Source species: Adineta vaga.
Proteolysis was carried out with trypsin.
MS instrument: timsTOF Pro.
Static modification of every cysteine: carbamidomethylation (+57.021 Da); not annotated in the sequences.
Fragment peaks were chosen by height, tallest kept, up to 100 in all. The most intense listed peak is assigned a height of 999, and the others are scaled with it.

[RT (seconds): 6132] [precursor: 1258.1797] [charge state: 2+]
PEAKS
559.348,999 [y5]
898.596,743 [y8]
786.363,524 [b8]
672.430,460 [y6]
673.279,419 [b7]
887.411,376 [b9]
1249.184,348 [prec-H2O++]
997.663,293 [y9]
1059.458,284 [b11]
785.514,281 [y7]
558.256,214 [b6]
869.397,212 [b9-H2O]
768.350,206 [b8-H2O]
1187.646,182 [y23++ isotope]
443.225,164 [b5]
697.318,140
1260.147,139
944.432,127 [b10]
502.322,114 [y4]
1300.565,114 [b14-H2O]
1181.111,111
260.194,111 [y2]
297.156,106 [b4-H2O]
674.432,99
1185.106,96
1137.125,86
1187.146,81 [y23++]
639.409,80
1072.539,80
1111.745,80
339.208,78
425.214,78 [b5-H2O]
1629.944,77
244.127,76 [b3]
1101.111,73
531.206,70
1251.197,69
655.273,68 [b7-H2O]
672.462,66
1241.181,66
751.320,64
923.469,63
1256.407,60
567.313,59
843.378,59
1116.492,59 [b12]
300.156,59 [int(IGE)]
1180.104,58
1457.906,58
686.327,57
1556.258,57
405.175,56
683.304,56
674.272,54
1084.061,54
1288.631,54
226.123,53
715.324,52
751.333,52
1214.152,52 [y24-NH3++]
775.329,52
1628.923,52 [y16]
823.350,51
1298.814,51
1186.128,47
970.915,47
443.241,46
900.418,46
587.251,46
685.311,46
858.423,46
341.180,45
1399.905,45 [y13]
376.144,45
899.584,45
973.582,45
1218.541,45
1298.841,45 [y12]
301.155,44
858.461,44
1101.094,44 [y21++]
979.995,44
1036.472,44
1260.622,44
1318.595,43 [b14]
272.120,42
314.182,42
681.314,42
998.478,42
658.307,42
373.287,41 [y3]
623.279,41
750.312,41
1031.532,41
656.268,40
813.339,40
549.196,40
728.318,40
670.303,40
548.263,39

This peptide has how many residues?
Number of residues: 25.

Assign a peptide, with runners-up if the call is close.
1. AATAQDDITGDGTTSIVLLIGELLK	0.99

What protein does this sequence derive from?
T-complex protein 1 subunit zeta (EDS130_LOCUS31290, A0A815EN73, Adineta ricciae), residues 80 to 104; the same sequence is also encoded elsewhere (other genes: 13).

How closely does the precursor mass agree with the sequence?
The mass error is +0.8 ppm, as the calculated m/z is 1258.1787.

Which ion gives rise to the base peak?
m/z 559.348 = y5; the last 5 residues (GELLK), charge 1+.

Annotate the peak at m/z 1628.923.
It is y16 at m/z 1628.923: the last 16 residues (GDGTTSIVLLIGELLK), charge 1+.